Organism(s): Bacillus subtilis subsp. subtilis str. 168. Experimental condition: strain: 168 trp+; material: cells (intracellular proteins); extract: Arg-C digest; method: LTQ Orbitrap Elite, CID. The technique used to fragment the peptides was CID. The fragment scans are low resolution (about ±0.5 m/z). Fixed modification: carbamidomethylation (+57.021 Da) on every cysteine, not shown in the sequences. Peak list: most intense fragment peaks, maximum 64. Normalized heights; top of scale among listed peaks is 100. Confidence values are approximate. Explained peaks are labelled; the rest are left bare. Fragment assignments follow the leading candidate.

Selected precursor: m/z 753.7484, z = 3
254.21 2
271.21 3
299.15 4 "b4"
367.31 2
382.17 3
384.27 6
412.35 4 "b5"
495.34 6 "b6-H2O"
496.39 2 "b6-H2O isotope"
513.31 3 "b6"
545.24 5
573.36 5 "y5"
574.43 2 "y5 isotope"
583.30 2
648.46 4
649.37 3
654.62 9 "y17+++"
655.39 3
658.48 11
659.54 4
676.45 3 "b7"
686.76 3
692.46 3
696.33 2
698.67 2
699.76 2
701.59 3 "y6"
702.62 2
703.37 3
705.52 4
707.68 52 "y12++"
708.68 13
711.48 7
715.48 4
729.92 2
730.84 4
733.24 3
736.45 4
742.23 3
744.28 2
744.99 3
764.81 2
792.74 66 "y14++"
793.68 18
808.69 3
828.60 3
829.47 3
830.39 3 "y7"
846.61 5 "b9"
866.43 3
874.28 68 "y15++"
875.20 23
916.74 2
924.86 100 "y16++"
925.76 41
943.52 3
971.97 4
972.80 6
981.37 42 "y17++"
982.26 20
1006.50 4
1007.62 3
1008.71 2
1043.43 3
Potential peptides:
- AGGLLTYGIPNMKLEKGIVER: 99%
Mods: none
Formula: C101H171N27O29S
Calculated mass: 2258.2457 Da
Backbone bonds with an ion: 8 of 20
Protein match: Glutamate synthase [NADPH] small chain (gltB, O34399)
Location: 187-207
Taxon: Bacillus subtilis
Measured neutral mass: 2258.223 Da